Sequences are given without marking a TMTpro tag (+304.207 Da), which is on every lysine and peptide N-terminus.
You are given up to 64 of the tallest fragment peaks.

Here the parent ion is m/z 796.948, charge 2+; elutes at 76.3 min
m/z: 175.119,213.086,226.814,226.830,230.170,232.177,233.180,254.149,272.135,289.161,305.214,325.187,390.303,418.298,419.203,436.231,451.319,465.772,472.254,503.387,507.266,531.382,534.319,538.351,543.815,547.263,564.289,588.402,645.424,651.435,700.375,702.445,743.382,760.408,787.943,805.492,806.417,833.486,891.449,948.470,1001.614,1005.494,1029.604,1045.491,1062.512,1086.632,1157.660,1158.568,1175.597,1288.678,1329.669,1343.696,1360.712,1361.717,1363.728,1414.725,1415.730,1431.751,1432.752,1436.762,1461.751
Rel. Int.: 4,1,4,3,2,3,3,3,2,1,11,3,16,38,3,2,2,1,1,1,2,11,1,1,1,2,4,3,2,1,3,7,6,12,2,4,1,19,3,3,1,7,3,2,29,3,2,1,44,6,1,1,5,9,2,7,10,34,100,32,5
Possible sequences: {"IIGGGMPVGAFGGR": "almost certain"}
Modified residues: only the fixed ones
Monoisotopic mass: 1591.8829 Da
Backbone bonds with an ion: 11 of 13
Neutral mass: 1591.881 Da
Order not shown by the fragments: P7-V8
Assignments:
mz,ion
175.119,y1
289.161,y3
436.231,y4
507.266,y5
564.289,y6
760.408,y8
891.449,y9
948.470,y10
1005.494,y11
1062.512,y12
1175.597,y13
418.298,b1
531.382,b2
588.402,b3
645.424,b4
702.445,b5
833.486,b6
1029.604,b8
1086.632,b9
1157.660,b10
272.135,y3-NH3
419.203,y4-NH3
547.263,y6-NH3
743.382,y8-NH3
1045.491,y12-NH3
1158.568,y13-NH3
390.303,a1
503.387,a2
805.492,a6
1001.614,a8
787.943,p-H2O(2+)
254.149,PVG internal
325.187,PVGA internal
472.254,PVGAF internal
305.214,whole tag

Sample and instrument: The digest was prepared with trypsin. What were the spectra measured on? Orbitrap Fusion Lumos.